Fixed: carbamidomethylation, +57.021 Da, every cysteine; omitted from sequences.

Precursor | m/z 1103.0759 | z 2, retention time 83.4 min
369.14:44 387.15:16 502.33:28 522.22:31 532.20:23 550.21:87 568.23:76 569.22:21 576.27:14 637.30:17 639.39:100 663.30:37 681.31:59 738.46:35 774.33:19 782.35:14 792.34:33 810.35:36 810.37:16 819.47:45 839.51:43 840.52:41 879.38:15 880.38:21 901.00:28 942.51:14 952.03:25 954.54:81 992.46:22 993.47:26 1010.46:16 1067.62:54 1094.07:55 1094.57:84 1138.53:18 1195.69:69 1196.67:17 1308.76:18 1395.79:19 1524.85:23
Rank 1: no reliable match

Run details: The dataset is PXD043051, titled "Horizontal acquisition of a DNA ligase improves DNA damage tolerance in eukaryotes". The sample derives from Adineta vaga. Sample conditions: material: whole animal soluble protein extract. The proteins were cleaved with trypsin. Analysis was carried out on timsTOF Pro.